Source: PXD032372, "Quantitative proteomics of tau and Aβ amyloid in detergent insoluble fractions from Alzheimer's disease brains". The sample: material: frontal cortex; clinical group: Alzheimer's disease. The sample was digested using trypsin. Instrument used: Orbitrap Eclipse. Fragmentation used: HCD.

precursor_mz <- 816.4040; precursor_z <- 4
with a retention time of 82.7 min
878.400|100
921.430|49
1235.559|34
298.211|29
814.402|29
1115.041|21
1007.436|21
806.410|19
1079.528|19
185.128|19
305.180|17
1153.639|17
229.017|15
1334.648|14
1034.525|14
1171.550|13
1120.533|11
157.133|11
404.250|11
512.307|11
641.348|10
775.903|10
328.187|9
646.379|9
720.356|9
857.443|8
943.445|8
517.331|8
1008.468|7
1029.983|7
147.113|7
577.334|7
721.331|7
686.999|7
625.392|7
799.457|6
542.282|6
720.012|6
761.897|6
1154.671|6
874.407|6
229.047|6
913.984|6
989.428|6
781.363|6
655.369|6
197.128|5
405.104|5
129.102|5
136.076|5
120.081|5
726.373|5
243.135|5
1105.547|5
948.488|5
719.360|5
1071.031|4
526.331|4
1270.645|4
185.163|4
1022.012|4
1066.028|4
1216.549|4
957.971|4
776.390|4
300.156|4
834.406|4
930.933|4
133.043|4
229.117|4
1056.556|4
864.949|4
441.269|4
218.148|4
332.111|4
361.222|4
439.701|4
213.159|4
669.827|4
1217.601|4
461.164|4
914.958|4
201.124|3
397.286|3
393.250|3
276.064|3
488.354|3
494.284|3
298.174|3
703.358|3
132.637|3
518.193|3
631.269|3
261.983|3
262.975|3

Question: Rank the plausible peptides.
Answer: {"VPTISINKTEGC(cam)HIYLSEDALDC(cam)EIVSAK": "99%"}

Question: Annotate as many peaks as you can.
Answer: 147.113 = y1 +K, 218.148 = y2 +A, 305.180 = y3 +S, 404.250 = y4 +V, 517.331 = y5 +I, 646.379 = y6 +E, 806.410 = y7 +C(cam), 921.430 = y8 +D, 1034.525 = y9 +L, 1105.547 = y10 +A, 197.128 = b2 +VP, 298.174 = b3 +T, 719.360 = b13^2, 775.903 = b14^2 +I, 857.443 = b15^2 +Y, 913.984 = b16^2 +L, 1022.012 = b18^2 +SE, 1079.528 = b19^2 +D, 720.012 = b19^3, 1115.041 = b20^2 +A, 129.102 = y1-H2O, 201.124 = y2-NH3, 393.250 = b4-H2O, 948.488 = b17-H2O^2, 1071.031 = b19-NH3^2, 300.156 = internal DAL, 405.104 = internal DC(cam)E, 518.193 = internal LDC(cam)E, 133.043 = imm(C(cam)), 136.076 = imm(Y)
Probable co-eluting peptide: AILVDLEPGTM(ox)DSVR (2+), giving 185.128 = b2, 298.211 = b3, 361.222 = y3, 512.307 = b5, 625.392 = b6, 878.400 = y8, 1120.533 = y10, 1235.559 = y11